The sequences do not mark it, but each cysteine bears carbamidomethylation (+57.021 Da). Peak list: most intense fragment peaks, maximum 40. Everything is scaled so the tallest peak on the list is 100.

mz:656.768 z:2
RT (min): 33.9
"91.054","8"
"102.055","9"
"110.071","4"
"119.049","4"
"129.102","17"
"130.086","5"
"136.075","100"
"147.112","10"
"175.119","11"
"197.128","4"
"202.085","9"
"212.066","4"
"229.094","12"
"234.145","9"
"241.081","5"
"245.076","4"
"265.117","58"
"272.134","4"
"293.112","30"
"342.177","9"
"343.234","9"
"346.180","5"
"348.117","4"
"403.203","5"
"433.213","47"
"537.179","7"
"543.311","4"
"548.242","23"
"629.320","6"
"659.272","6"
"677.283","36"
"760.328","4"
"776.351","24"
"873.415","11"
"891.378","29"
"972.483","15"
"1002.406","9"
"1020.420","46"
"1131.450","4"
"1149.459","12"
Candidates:
- YEEDVEDSGNR	confident
Matched intensity: 75%
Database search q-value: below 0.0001
Residues the ladder does not order: G9-N10
Assignments:
102.055	imm E
136.075	imm Y
175.119	y1
245.076	int. ED
265.117	a2
272.134	y2-NH3
293.112	b2
346.180	y3
433.213	y4
537.179	b4
548.242	y5
659.272	y6-H2O
677.283	y6
776.351	y7
891.378	y8
1002.406	y9-H2O
1020.420	y9
1131.450	y10-H2O
1149.459	y10
Probably co-isolated: NNIVIQNDNNR [z=2] - b2 229.094, b3 342.177, y3 403.203, y6 760.328, y7 873.415, y8 972.483

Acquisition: The sample was prepared from Mytilus edulis. Conditions of this sample: material: digestive gland mitochondria; extract: phosphoprotein enrichment; treatment: hypoxia-reoxygenation (10 min anoxia, 15 min reoxygenation). Peptides were produced with trypsin as the protease. Which instrument? Q Exactive.